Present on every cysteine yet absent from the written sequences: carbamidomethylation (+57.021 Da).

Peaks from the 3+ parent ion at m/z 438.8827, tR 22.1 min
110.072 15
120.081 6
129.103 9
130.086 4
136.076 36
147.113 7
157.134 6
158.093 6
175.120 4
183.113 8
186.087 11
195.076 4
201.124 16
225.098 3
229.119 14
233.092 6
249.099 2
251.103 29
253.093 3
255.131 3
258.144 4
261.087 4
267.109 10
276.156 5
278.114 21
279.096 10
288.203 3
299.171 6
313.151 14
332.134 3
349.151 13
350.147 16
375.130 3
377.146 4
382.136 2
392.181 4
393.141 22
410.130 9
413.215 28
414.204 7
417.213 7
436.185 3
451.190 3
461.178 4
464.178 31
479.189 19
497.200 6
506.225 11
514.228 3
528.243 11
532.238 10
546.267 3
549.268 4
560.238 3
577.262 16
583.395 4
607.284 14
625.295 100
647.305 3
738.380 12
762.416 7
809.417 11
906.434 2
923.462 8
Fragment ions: 147.113 y1 +K, 276.156 y2 +E, 413.215 y3 +H, 528.243 y4 +D, 625.295 y5 +P, 313.151 y5++, 738.380 y6 +L, 809.417 y7 +A, 923.462 y8 +N, 229.119 b2 +ID, 392.181 b3 +Y, 506.225 b4 +N, 577.262 b5 +A, 129.103 y1-H2O, 130.086 y1-NH3, 258.144 y2-H2O, 607.284 y5-H2O, 906.434 y8-NH3, 560.238 b5-NH3, 201.124 a2, 549.268 a5, 158.093 int NA-CO, 186.087 int NA, 225.098 int DH-CO, 249.099 int HE-H2O, 251.103 int DY-CO, 253.093 int DH, 267.109 int HE, 278.114 int YN, 279.096 int DY, 299.171 int NAL, 349.151 int YNA, 350.147 int PDH, 382.136 int DHE, 393.141 int DYN, 464.178 int DYNA, 479.189 int PDHE, 110.072 H immonium, 136.076 Y immonium
Candidate: IDYNALPDHEK
Chance of being right: 0.99
Formula: C58H87N15O20; Mass error: +0.8 ppm; Share of listed intensity explained: 82%; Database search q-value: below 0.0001; Source protein: ribonucleoside-diphosphate reductase (nrdB, A0A6L9JP65); Protein's organism: Photorhabdus laumondii; Residues the ladder does not order: I1-D2

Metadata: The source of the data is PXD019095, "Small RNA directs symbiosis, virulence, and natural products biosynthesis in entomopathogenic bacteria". Sample: Photorhabdus laumondii. Protein digestion was performed with trypsin. Data were collected on Q Exactive.